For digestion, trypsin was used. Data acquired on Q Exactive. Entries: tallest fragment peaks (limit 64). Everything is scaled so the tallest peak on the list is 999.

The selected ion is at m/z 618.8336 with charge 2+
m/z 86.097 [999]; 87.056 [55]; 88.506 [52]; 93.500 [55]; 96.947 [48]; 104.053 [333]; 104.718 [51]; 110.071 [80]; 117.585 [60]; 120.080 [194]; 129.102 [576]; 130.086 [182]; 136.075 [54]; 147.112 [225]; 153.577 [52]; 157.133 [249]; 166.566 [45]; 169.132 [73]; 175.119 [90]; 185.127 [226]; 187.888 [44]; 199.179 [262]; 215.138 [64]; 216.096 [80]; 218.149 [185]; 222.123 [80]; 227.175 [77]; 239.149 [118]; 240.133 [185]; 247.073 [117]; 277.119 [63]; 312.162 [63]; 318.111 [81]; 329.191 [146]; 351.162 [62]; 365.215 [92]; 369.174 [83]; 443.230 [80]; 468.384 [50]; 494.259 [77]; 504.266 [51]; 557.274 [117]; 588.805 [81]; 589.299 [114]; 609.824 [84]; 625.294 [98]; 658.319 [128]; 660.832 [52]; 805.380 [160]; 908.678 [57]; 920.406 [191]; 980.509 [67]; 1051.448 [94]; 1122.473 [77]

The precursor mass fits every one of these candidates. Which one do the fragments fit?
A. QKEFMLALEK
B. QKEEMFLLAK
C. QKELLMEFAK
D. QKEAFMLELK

C, which is QKELLMEFAK.

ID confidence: 99%
Ions assigned: 86.097 immonium L/I, 129.102 y1-18, 104.053 immonium M, 199.179 LL-28 internal, 147.112 y1, 120.080 immonium F, 240.133 b2-17, 218.149 y2, 130.086 y1-17, 239.149 b2-18, 625.294 y5, 365.215 y3, 609.824 prec-18^2, 369.174 b3-17, 494.259 y4, 227.175 LL internal, 980.509 y8, 277.119 EF internal